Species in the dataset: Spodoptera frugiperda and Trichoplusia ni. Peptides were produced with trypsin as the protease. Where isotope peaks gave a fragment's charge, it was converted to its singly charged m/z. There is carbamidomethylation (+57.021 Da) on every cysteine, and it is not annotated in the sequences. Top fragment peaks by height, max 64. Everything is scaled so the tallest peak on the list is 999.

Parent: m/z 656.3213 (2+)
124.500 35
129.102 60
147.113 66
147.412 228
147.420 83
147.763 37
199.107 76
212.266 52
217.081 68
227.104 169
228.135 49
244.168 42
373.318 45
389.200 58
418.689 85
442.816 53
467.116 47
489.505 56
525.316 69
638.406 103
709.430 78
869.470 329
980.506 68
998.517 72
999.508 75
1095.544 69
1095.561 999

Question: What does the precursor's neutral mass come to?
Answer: 1310.628 Da, calculated as (m/z − 1.00728) × 2.

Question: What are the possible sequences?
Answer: TDPECALGHALK
Estimated probability: 0.99
Competing matches: none

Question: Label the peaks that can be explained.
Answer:
- 129.10: y(1)-H2O+
- 147.11: y(1)+
- 199.11: internal PE-CO
- 217.08: b(2)+
- 227.10: internal PE
- 525.32: y(5)+
- 638.41: y(6)+
- 709.43: y(7)+
- 869.47: y(8)+
- 980.51: y(9)-H2O+
- 998.52: y(9)+
- 1095.56: y(10)+